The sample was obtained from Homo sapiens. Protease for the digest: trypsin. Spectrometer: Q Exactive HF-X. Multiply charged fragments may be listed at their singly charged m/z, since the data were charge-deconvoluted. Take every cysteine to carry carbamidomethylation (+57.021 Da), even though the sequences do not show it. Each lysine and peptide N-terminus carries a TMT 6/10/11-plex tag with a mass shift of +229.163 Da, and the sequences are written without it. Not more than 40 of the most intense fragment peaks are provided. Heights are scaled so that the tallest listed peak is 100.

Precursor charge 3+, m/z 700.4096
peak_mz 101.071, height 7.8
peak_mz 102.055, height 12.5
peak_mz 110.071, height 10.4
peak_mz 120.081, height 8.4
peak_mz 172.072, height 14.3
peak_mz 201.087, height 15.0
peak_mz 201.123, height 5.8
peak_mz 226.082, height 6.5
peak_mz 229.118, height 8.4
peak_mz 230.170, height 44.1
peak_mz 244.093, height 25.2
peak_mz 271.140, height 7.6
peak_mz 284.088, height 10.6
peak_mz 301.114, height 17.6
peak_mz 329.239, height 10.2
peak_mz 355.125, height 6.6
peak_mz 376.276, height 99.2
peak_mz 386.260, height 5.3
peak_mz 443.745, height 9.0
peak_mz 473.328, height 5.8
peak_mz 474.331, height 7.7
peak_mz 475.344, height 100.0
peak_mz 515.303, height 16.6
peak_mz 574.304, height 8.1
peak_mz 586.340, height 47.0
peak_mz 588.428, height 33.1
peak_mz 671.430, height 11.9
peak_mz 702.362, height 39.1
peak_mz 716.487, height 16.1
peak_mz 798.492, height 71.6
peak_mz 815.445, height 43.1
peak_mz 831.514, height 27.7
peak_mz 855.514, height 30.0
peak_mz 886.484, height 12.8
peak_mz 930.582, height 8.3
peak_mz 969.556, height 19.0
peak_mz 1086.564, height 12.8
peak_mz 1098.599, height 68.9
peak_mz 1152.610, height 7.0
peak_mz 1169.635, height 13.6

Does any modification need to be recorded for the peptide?
Modifications to report: none.

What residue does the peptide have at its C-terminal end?
Lysine [K].

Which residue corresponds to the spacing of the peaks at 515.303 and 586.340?
Difference 71.037, in line with alanine (A) (residue mass 71.037).

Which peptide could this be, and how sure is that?
1. VGEALVGNEAVDQLVK [99%]

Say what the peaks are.
* 376.276 = y1
* 475.344 = y2
* 588.428 = y3
* 716.487 = y4
* 831.514 = y5
* 930.582 = y6
* 329.239 = b1
* 386.260 = b2
* 515.303 = b3
* 586.340 = b4
* 798.492 = b6
* 855.514 = b7
* 969.556 = b8
* 1098.599 = b9
* 1169.635 = b10
* 1152.610 = b10-NH3
* 172.072 = int. GN
* 201.087 = int. EA
* 226.082 = int. NE-H2O
* 244.093 = int. NE
* 271.140 = int. VGN
* 301.114 = int. GNE
* 101.071 = immonium Q
* 102.055 = immonium E
* 230.170 = cleaved tag

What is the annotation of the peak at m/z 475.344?
Ion y2 is the peak at m/z 475.344: the last 2 residues (VK), charge 1+.

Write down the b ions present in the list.
b1, b2, b3, b4, b6, b7, b8, b9 and b10.

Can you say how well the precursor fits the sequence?
The calculated m/z comes out at 700.4086, for an error of +1.4 ppm.